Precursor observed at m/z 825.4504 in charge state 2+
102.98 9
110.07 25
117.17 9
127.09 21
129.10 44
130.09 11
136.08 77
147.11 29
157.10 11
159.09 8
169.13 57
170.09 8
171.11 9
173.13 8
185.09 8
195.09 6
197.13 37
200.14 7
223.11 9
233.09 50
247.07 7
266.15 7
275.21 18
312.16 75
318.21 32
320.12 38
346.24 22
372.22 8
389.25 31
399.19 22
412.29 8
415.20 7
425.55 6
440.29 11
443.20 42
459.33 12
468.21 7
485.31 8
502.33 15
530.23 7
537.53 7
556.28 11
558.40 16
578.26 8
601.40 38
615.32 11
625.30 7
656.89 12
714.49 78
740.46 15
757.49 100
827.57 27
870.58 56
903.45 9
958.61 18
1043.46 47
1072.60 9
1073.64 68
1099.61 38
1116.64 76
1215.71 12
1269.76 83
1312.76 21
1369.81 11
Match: YSSPVDMLGVVLAK(carb)K, probability 0.90
Mods: carbamylation on K14
Formula: C74H124N18O22S
Monoisotopic mass: 1648.8858 Da
Explained intensity: 62%
Bonds covered: 10 of 14
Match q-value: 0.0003
Measured neutral mass: 1648.886 Da
Residues whose order the peaks leave open: Y1-S3, D6-M7, G9-V10
Explained peaks: 129.10 -> y1-H2O, 130.09 -> y1-NH3, 136.08 -> immonium Y, 147.11 -> y1, 157.10 -> internal-GV, 169.13 -> internal-PV-CO, 171.11 -> internal-LG, 185.09 -> internal-SP, 197.13 -> internal-PV, 223.11 -> a2, 233.09 -> b2-H2O, 247.07 -> internal-DM, 312.16 -> internal-PVD, 318.21 -> y2, 320.12 -> b3-H2O, 372.22 -> y3-NH3, 389.25 -> y3, 399.19 -> internal-SPVD, 443.20 -> internal-PVDM, 485.31 -> y4-NH3, 502.33 -> y4, 556.28 -> internal-PVDML, 601.40 -> y5, 656.89 -> y12 2+, 740.46 -> y7-NH3, 757.49 -> y7, 870.58 -> y8, 1099.61 -> y10-NH3, 1116.64 -> y10, 1215.71 -> y11, 1312.76 -> y12

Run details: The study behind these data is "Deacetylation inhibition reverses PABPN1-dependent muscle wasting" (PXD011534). The sample under study is from Mus musculus. Sample conditions: genotype: PABPN1 knockdown (shRNA); extract: acetyl-lysine peptide enrichment. Enzyme used for proteolysis: trypsin. Which instrument? Q Exactive.